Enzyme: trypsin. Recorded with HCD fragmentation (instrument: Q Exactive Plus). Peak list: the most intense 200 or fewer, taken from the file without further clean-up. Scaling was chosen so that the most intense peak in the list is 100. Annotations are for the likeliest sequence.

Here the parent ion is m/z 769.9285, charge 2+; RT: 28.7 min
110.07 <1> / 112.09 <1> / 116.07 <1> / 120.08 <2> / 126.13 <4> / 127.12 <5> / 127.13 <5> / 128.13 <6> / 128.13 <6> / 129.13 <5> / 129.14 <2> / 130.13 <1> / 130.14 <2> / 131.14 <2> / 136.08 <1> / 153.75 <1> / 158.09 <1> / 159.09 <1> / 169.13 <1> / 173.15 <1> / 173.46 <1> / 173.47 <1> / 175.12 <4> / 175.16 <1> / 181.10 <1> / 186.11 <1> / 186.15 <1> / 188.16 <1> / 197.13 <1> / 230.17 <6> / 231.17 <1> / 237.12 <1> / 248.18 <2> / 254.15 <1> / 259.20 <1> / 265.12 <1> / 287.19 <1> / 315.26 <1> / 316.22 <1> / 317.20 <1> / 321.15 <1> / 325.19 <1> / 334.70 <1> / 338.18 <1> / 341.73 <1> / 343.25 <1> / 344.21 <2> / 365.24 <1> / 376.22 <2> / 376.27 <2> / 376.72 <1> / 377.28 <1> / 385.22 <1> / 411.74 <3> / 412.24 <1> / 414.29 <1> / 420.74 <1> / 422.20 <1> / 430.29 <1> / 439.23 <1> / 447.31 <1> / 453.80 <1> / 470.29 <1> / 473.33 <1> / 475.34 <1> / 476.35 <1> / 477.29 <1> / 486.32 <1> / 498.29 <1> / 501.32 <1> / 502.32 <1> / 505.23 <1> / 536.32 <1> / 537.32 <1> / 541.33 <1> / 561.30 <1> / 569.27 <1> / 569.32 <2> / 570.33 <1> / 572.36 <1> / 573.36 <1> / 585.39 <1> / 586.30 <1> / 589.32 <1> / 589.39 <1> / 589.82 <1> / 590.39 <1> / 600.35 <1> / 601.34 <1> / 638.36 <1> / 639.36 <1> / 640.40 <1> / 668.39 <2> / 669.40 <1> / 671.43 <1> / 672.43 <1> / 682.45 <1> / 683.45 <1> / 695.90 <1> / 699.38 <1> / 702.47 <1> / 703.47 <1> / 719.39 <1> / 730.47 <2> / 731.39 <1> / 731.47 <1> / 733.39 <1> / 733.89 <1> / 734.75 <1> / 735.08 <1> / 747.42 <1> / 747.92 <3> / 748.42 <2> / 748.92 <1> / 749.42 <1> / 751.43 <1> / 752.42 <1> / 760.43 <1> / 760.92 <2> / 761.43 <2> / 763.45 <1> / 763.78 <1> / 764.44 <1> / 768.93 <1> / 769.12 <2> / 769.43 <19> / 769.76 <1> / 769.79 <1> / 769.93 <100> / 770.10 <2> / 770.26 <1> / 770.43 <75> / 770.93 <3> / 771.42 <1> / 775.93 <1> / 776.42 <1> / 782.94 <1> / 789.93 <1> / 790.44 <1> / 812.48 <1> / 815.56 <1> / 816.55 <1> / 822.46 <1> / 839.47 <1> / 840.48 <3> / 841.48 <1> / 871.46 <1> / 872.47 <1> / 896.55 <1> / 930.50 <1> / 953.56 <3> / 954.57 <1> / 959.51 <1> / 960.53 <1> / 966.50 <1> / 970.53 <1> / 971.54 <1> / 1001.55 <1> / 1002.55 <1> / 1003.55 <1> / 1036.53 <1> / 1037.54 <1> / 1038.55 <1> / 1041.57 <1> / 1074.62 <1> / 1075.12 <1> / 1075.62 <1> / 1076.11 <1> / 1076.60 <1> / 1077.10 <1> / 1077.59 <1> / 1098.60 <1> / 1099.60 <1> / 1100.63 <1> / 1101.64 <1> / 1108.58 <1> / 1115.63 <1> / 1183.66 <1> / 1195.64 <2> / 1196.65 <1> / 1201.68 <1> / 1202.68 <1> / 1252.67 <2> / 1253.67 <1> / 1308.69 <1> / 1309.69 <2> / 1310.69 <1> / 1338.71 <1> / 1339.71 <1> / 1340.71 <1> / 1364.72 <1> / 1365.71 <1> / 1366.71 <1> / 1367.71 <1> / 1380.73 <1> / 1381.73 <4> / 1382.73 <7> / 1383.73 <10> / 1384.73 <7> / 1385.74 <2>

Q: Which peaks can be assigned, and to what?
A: 175.12 (y1 +R); 338.18 (y2 +Y); 439.23 (y3 +T); 586.30 (y4 +F); 699.38 (y5 +L); 871.46 (y7 +TA); 970.53 (y8 +V); 1041.57 (y9 +A); 1098.60 (y10 +G); 1195.64 (y11 +P); 1252.67 (y12 +G); 287.19 (b1 +(tmt)-G); 344.21 (b2 +G); 498.29 (b4 +PG); 569.32 (b5 +A); 668.39 (b6 +V); 840.48 (b8 +TA); 953.56 (b9 +L); 1100.63 (b10 +F); 1201.68 (b11 +T); 1364.72 (b12 +Y); 158.09 (y1-NH3); 321.15 (y2-NH3); 422.20 (y3-NH3); 569.27 (y4-NH3); 589.32 (y11-H2O++); 751.43 (b7-H2O); 822.46 (b8-H2O); 1183.66 (b11-H2O); 259.20 (a1); 316.22 (a2); 470.29 (a4); 541.33 (a5); 640.40 (a6); 812.48 (a8); 760.92 (precursor-H2O++); 769.93 (precursor++); 325.19 (internal-PGAV); 112.09 (imm. R-NH3); 120.08 (imm. F); 136.08 (imm. Y); 230.17 (tag ion); 126.13 (reporter ion); 127.12 (reporter ion); 127.13 (reporter ion); 128.13 (reporter ion); 128.13 (reporter ion); 129.13 (reporter ion); 129.14 (reporter ion); 130.13 (reporter ion); 130.14 (reporter ion); 131.14 (reporter ion); 231.17 (tag ion 13C); 570.33 (b5 13C); 589.82 (y11-H2O++ 13C); 669.40 (b6 13C); 761.43 (precursor-H2O++ 13C); 770.43 (precursor++ 13C); 770.93 (precursor++ 13C2); 841.48 (b8 13C); 872.47 (y7 13C); 954.57 (b9 13C); 971.54 (y8 13C); 1099.60 (y10 13C); 1101.64 (b10 13C); 1196.65 (y11 13C); 1202.68 (b11 13C); 1253.67 (y12 13C)

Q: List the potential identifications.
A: (tmt)-GGPGAVTALFTYR
Chance of being right: 0.99
Runners-up: none

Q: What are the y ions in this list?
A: y1, y2, y3, y4, y5, y7, y8, y9, y10, y11 and y12.

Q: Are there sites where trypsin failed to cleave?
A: Zero missed sites.